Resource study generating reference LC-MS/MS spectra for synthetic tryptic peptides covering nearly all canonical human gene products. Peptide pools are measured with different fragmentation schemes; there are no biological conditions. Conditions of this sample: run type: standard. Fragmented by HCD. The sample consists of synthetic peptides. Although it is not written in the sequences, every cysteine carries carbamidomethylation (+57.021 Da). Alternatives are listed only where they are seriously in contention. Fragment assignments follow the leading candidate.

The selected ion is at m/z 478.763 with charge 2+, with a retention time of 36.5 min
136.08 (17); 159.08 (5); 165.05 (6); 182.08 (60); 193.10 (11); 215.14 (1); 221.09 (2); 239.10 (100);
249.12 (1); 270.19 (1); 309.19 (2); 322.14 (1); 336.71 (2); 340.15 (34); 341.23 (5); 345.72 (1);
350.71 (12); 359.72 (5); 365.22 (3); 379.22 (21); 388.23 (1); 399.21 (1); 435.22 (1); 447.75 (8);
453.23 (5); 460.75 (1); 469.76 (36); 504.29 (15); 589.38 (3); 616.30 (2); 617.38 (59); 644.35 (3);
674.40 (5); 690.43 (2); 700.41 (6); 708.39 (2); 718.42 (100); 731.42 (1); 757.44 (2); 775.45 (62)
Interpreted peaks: 136.08 = immonium Y, 159.08 = internal-TG, 182.08 = y1, 215.14 = internal-LT, 221.09 = y2-H2O, 239.10 = y2, 270.19 = b2, 309.19 = b5++, 322.14 = y3-H2O, 340.15 = y3, 341.23 = b3, 350.71 = b6-H2O++, 359.72 = b6++, 379.22 = b7-H2O++, 388.23 = b7++, 435.22 = y4-H2O, 453.23 = y4, 469.76 = parent-H2O++, 504.29 = b4, 589.38 = a5, 616.30 = y5, 617.38 = b5, 690.43 = a6, 700.41 = b6-H2O, 718.42 = b6, 757.44 = b7-H2O, 775.45 = b7
Candidate peptides:
* RIAYLTGY (99%)
Calculated monoisotopic mass: 955.5127 Da | Share of listed intensity explained: 92% | Bonds covered: 6 of 7 | Observed mass: 955.511 Da | Residues whose order the peaks leave open: R1-I2